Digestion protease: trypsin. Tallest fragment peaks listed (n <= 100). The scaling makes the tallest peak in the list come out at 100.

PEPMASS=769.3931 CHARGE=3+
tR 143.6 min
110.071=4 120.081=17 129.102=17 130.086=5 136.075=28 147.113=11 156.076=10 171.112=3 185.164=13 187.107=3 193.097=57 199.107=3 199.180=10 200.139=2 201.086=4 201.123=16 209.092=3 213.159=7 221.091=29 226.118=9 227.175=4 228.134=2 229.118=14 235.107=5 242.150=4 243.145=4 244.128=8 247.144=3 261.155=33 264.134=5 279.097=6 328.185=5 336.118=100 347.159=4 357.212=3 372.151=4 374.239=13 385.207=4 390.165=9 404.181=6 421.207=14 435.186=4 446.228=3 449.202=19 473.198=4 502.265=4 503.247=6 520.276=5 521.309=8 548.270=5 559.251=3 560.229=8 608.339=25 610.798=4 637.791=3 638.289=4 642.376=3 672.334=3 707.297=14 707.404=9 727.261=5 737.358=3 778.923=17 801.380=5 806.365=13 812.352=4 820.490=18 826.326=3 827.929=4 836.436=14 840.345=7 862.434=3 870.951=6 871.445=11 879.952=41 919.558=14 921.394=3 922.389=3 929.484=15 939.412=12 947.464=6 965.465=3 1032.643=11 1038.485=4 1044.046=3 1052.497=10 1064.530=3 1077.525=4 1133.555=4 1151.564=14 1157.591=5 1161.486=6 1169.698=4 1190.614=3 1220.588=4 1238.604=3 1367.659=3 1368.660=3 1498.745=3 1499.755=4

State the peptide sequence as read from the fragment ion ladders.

Precursor: m/z 769.3931; charge: 3+; neutral mass: 2305.157 Da.

y fragments, read from the C-terminus, starting with one water and one proton (19.018):
y1 147.113: +128.095 = K
y2 261.155: +114.042 = N
y3 374.239: +113.084 = L/I
y4 521.309: +147.070 = F
y5 608.339: +87.030 = S
y6 707.404: +99.065 = V
y7 820.490: +113.086 = L/I
y8 919.558: +99.068 = V
y9 1032.643: +113.085 = L/I
y10 1169.698: +137.055 = H
The whole peptide (MH+) lies 1136.47 above the last y ion, matching residues left unassigned

Reading from the N-terminal end, the b series starts at a proton (1.007):
b2 221.091: +220.084 = a mass that would fit G + Y
b3 336.118: +115.027 = D
b4 449.202: +113.084 = L/I
b5 548.270: +99.068 = V

b 548.270 plus y 1169.698 differs from the neutral mass plus two protons by 589.20 = residues left unassigned

What the steps support is [220.084 Da]DLV[589.20 Da]HLVLVSFLNK; they leave the rest open. L stands for leucine or isoleucine, which have the same mass.

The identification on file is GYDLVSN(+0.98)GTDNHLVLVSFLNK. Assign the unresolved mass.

- GY: calculated 220.085, observed 220.084
- SN(+0.98)GTDN: calculated 589.198, observed 589.20
Calculated mass 2305.159 Da; observed 2305.157 Da.

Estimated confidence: 98%
Peak labels: immonium H at 110.071 | immonium F at 120.081 | y1-H2O at 129.102 | y1-NH3 at 130.086 | immonium Y at 136.075 | y1 at 147.113 | int. LV-CO at 185.164 | int. VS at 187.107 | a2 at 193.097 | int. LN-CO at 200.139 | int. DL-CO at 201.123 | int. LV at 213.159 | b2 at 221.091 | int. LN at 228.134 | int. DL at 229.118 | int. SF at 235.107 | y2-H2O at 243.145 | y2-NH3 at 244.128 | y2 at 261.155 | int. YD at 279.097 | int. DLV at 328.185 | b3 at 336.118 | y3-NH3 at 357.212 | y3 at 374.239 | a4 at 421.207 | b4 at 449.202 | a5 at 520.276 | y4 at 521.309 | b5 at 548.270 | y5 at 608.339 | y11++ at 642.376 | y6 at 707.404 | y14++ at 778.923 | y7 at 820.490 | y15-NH3++ at 827.929 | y15++ at 836.436 | y16-H2O++ at 870.951 | y16-NH3++ at 871.445 | y16++ at 879.952 | y8 at 919.558 | y17++ at 929.484 | y9 at 1032.643 | y10 at 1169.698